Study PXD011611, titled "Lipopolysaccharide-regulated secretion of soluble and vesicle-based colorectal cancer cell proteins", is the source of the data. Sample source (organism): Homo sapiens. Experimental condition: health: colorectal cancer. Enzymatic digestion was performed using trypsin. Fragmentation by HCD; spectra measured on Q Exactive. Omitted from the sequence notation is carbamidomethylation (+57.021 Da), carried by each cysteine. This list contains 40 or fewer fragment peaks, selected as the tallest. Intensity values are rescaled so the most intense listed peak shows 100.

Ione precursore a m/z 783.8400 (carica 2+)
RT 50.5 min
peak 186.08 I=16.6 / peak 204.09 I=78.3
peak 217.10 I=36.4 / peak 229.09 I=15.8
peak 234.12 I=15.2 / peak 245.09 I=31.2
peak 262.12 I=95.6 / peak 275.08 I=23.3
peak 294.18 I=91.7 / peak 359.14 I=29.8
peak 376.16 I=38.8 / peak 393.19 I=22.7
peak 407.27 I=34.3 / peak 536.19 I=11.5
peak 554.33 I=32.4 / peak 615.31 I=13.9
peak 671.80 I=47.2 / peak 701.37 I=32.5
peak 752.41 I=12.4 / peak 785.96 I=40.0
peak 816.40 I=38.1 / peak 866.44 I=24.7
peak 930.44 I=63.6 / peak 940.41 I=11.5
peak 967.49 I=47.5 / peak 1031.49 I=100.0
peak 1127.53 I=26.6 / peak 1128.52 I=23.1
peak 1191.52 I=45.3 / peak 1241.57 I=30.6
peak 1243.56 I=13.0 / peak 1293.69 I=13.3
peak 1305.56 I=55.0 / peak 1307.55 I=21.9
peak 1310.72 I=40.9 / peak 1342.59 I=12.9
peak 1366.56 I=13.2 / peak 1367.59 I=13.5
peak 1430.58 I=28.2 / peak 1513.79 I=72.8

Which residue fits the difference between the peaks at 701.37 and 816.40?
Difference 115.03, in line with aspartate (D) (residue mass 115.03).

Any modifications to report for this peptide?
Yes, it bears oxidation on M8.

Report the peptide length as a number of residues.
12 amino acid residues.

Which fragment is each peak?
- y8, 1031.49
- b2, 262.12
- y2, 294.18
- y7, 930.44
- y10, 1305.56
- y8-CH4SO, 967.49
- y9, 1191.52
- b3, 376.16
- y6, 816.40
- y3, 407.27
- y5, 701.37
- y4, 554.33
- b2-NH3, 245.09
- y10-CH4SO, 1241.57
- b3-NH3, 359.14
- y7-CH4SO, 866.44
- internal NC, 275.08
- internal NN, 229.09
- a2, 234.12
- b4, 536.19

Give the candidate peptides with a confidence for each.
  FNNCTNDM[Oxidation]FLFK [secure]

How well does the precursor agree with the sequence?
The m/z should be 783.8394 in theory, so the error is +0.7 ppm.

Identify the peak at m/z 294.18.
The identity of the m/z 294.18 peak is y2: the last 2 residues (FK), charge 1+.